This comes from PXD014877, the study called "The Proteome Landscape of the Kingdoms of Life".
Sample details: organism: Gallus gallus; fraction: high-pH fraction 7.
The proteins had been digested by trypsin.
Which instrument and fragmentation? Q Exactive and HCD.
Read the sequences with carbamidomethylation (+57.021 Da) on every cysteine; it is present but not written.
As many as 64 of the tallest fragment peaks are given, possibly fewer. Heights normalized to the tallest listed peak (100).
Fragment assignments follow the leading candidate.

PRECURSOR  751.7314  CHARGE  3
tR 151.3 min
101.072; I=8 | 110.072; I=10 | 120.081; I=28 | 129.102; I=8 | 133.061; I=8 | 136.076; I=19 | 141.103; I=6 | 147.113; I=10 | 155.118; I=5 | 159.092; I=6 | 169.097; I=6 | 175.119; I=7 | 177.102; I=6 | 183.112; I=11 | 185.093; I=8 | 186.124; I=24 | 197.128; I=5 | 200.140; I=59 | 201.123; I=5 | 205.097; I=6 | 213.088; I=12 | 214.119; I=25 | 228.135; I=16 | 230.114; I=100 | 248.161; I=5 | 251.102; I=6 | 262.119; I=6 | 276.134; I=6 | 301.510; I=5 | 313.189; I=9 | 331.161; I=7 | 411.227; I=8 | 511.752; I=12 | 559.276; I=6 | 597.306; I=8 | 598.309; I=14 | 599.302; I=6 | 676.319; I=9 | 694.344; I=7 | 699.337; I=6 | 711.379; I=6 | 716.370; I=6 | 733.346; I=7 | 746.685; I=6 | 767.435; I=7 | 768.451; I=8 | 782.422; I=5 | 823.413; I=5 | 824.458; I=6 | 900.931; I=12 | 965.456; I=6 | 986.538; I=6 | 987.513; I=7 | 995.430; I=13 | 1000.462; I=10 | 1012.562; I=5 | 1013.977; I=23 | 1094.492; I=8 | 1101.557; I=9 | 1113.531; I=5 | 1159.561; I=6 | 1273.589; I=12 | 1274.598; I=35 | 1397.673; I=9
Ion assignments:
133.061 → y1 +N
230.114 → y2 +P
331.161 → y3 +T
214.119 → b2 +NV
313.189 → b3 +V
711.379 → b7
824.458 → b8 +L
213.088 → y2-NH3
186.124 → a2
136.076 → imm Y
Putative peptide: NVVNLGNLVIENKPAPSYTPN - 90%
Calculated mass: 2252.1801 Da; Intensity explained: 29%; Backbone bonds with an ion: 7 of 20; Source protein: E3 ubiquitin-protein ligase TRIM33 (TRIM33, F1P5H8); Residues: 445-465; Neutral mass: 2252.172 Da; Order not fixed by the main ion series: N1-V2, N4-N7, V9-Y18